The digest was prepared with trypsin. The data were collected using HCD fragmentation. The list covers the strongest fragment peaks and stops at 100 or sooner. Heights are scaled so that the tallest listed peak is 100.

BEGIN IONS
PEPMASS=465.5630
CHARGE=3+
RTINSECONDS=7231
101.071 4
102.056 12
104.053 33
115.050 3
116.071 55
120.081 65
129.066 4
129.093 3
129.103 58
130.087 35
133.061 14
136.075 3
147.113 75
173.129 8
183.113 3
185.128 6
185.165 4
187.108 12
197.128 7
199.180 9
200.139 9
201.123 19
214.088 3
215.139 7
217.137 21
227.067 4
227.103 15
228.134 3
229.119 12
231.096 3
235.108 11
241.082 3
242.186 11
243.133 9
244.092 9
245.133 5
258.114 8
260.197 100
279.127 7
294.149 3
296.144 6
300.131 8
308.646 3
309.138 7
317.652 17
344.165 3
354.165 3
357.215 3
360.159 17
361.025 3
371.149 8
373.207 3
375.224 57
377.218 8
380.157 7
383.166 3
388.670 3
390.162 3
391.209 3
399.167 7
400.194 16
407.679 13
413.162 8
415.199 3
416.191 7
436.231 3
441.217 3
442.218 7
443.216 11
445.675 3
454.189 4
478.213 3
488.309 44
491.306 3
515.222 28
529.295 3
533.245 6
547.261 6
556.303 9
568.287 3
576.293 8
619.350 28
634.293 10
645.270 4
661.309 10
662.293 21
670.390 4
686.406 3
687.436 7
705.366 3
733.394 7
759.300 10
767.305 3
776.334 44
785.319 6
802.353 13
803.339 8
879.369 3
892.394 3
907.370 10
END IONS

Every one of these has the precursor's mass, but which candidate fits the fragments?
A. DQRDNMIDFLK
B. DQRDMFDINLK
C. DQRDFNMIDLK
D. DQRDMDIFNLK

Chosen: C (DQRDFNMIDLK). For the b and y ions, the match counts are 7 for A, 7 for B, 16 for C and 7 for D.

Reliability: near certain
Fragment annotation: 101.071 -> immonium Q; 104.053 -> immonium M; 120.081 -> immonium F; 129.103 -> y1-H2O; 130.087 -> y1-NH3; 147.113 -> y1; 201.123 -> internal ID-CO; 217.137 -> internal MI-CO; 227.067 -> b2-NH3; 229.119 -> internal ID; 242.186 -> y2-H2O; 244.092 -> b2; 245.133 -> internal MI; 258.114 -> b4^2+; 260.197 -> y2; 357.215 -> y3-H2O; 360.159 -> internal MID; 375.224 -> y3; 380.157 -> b6-NH3^2+; 383.166 -> b3-NH3; 388.670 -> b6^2+; 400.194 -> b3; 445.675 -> b7-NH3^2+; 454.189 -> b7^2+; 488.309 -> y4; 515.222 -> b4; 533.245 -> internal RDFN; 547.261 -> internal QRDF; 576.293 -> y9^2+; 619.350 -> y5; 634.293 -> a5; 645.270 -> b5-NH3; 662.293 -> b5; 733.394 -> y6; 759.300 -> b6-NH3; 776.334 -> b6; 907.370 -> b7